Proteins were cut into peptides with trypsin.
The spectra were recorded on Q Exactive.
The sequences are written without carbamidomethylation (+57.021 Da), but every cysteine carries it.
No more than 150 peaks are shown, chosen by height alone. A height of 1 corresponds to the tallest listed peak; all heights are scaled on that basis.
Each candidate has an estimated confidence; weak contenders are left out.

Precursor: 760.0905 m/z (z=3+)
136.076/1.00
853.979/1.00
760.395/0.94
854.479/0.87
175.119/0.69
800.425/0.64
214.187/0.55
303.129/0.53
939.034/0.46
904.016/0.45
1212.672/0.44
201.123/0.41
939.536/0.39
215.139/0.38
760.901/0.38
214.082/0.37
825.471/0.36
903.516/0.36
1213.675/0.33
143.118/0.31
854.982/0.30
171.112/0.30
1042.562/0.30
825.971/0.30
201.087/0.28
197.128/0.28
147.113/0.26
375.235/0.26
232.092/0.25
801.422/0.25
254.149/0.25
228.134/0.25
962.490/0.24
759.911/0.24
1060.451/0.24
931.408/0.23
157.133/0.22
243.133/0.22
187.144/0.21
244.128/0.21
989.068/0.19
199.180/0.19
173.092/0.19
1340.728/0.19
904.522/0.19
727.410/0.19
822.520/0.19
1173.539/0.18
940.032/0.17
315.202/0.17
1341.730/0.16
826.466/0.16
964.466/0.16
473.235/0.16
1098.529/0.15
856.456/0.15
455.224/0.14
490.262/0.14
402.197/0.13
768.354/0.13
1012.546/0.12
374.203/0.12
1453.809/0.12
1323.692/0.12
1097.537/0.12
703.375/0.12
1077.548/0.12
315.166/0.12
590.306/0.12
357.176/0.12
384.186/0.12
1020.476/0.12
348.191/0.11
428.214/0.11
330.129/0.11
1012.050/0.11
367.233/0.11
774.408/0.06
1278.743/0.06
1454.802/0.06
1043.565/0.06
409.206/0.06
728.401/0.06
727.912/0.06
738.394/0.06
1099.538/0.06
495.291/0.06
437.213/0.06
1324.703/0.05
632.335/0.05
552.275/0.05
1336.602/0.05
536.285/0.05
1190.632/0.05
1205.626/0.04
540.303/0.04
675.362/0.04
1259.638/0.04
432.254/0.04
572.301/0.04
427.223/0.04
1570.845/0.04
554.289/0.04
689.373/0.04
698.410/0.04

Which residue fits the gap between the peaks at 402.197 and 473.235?
The gap equals 71.038 and corresponds to alanine (A), which has a residue mass of 71.037.

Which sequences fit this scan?
  SSGAVAVGPVLQGLNKPVNDLSR	high

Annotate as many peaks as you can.
int AV-CO = 143.118, int AV = 171.112, y1 = 175.119, int PV = 197.128, int LS = 201.123, b3-H2O = 214.082, int LN = 228.134, b3 = 232.092, int VGP = 254.149, b4 = 303.129, int SGAV = 315.166, int GPVL = 367.233, a5 = 374.203, y3 = 375.235, b5-H2O = 384.186, b5 = 402.197, b6-H2O = 455.224, b6 = 473.235, y4 = 490.262, int PVLQG = 495.291, b7-H2O = 554.289, b7 = 572.301, y6 = 703.375, y13++ = 727.410, y13++ isotope = 727.912, y7 = 800.425, y7 isotope = 801.422, y15++ = 825.471, y15++ isotope = 825.971, y15++ 2nd isotope = 826.466, y16++ = 853.979, y16++ isotope = 854.479, y16++ 2nd isotope = 854.982, y17++ = 903.516, y17++ isotope = 904.016, y17++ 2nd isotope = 904.522, y18++ = 939.034, y18++ isotope = 939.536, y18++ 2nd isotope = 940.032, y9 = 1042.562, y9 isotope = 1043.565, y11 = 1212.672, y11 isotope = 1213.675, y12-NH3 = 1323.692, y12-NH3 isotope = 1324.703, y12 = 1340.728, y12 isotope = 1341.730, y13 = 1453.809, y13 isotope = 1454.802

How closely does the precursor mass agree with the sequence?
m/z (calc) = 760.0886; error = +2.4 ppm.

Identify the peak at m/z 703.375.
What appears at m/z 703.375 is y6, namely the last 6 residues (VNDLSR), charge 1+.

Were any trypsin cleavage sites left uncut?
None.